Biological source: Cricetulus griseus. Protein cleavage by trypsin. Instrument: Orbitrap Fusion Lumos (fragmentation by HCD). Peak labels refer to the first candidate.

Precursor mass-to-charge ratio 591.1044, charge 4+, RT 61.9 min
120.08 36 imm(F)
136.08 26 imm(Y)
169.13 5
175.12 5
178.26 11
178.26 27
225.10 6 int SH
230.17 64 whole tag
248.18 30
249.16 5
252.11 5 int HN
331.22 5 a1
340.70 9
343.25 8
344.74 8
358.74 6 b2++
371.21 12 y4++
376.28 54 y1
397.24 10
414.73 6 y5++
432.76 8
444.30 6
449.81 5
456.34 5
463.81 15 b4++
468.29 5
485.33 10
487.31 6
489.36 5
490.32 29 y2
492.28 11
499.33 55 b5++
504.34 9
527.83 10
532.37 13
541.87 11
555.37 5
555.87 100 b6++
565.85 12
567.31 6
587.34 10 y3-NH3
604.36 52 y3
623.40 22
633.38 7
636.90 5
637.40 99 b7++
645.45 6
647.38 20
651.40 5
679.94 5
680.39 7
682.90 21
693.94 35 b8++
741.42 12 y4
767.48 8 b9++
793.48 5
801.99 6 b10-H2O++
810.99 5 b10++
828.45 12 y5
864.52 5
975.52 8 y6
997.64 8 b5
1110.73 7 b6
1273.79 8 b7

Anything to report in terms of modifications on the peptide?
The answer is yes: a TMT 6/10/11-plex tag on the N-terminus, a TMT 6/10/11-plex tag on K2 and a TMT 6/10/11-plex tag on K14.

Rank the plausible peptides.
[TMT6plex]-EK[TMT6plex]PLALYIFSHNNK[TMT6plex]
Confidence in the match: firm, 99%
Likely interfering peptide: [TMT6plex]-EHALLAYTLGVK[TMT6plex] (3+, m/z 591.70): y3 532.37, b3 567.31, y4 645.45, b4 680.39, b5 793.48, b6 864.52